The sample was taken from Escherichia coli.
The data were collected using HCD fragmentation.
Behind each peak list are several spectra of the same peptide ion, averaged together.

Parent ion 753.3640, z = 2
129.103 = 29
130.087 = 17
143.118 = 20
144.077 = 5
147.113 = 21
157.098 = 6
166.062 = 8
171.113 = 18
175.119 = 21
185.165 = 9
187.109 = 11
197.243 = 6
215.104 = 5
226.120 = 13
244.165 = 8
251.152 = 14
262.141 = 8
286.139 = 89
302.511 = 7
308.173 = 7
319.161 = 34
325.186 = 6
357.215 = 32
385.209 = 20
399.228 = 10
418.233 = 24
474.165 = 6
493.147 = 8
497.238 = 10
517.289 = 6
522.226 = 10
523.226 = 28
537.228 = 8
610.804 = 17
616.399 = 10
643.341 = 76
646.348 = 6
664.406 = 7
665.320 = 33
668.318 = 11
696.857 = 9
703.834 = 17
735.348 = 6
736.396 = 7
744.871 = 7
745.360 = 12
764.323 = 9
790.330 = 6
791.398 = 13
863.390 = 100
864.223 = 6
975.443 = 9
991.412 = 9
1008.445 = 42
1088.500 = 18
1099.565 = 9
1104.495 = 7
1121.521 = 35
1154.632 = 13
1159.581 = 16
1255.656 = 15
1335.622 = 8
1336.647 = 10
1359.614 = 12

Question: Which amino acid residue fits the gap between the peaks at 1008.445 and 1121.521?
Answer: Measured gap 113.076 versus residue mass 113.084: a match to leucine or isoleucine (L/I).

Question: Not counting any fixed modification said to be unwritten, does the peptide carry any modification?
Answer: Affirmative: a sodium ion in place of a proton on D8.

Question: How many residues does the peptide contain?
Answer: A total of 14 residues.

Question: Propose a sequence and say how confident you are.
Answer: VADVINNDPQVGDK + a sodium ion in place of a proton (+21.982 Da) (site open)
Match confidence: high, 99%

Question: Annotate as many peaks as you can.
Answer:
y1	147.113
y2	262.141
y3	319.161
y4	418.233
y6	643.341
y9	1008.445
y10	1121.521
y11^2+	610.804
y12	1335.622
y12^2+	668.318
y13^2+	703.834
b2	171.113
b3	286.139
b4	385.209
b8	863.390
b10	1088.500
b13	1359.614
y1-18	129.103
y1-17	130.087
y9-17	991.412
y10-17	1104.495
a2	143.118
a4	357.215
internal VG	157.098
internal DV-28	187.109
internal DV	215.104
internal PQ	226.120
internal PQV	325.186
internal ADVI	399.228
internal PQVGD	497.238
y12 iso1	1336.647

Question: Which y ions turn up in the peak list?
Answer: y1, y2, y3, y4, y6, y9, y10, y11, y12 and y13.